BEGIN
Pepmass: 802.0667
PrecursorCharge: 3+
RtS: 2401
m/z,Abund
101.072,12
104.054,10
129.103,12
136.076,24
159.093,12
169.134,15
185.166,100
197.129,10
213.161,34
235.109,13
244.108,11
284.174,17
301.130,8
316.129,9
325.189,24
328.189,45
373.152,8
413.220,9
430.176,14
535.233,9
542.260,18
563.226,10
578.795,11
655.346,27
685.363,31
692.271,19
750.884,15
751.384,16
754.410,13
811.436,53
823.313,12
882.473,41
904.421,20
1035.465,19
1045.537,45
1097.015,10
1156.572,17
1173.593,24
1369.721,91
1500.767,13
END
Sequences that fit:
- VIDFGGWEMPVQYAGVIEEHK (prob. 99%)
Mods: none; Chemical formula: C111H162N26O32S; Theoretical neutral mass: 2403.1569 Da; Matched intensity: 92%; Bond coverage: 13 of 20; From protein: Aminomethyltransferase (gcvT, A0A8S0WQU4); Location: 20-40; Taxon: Acididesulfobacillus acetoxydans; Order not shown by the fragments: V1-I2, F4-E8, P10-V11, H20-K21
Fragment assignments: 101.072 -> Q immonium, 104.054 -> M immonium, 129.103 -> y1-H2O, 136.076 -> Y immonium, 159.093 -> W immonium, 169.134 -> int. PV-CO, 185.166 -> a2, 197.129 -> int. PV, 213.161 -> b2, 235.109 -> int. YA, 244.108 -> int. GW, 284.174 -> y2, 301.130 -> int. GGW, 316.129 -> int. WE, 325.189 -> int. PVQ, 328.189 -> b3, 373.152 -> int. GWE, 413.220 -> y3, 430.176 -> int. GGWE, 542.260 -> y4, 655.346 -> y5, 685.363 -> y12 2+, 750.884 -> y13 2+, 751.384 -> y13 2+ iso1, 754.410 -> y6, 811.436 -> y7, 882.473 -> y8, 904.421 -> b8, 1035.465 -> b9, 1045.537 -> y9, 1156.572 -> y10-NH3, 1173.593 -> y10, 1369.721 -> y12, 1500.767 -> y13

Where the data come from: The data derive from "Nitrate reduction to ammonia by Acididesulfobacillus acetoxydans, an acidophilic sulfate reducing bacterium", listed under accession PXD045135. The specimen is from Acididesulfobacillus acetoxydans. Experimental condition: strain: DSM 29876; material: cells; medium: anoxic basal medium with glycerol and yeast extract; time: mid-exponential phase; treatment: nitrate as electron acceptor (20 mM nitrate). Proteolytic enzyme: trypsin. MS instrument: Orbitrap Exploris 480 | fragmentation: HCD.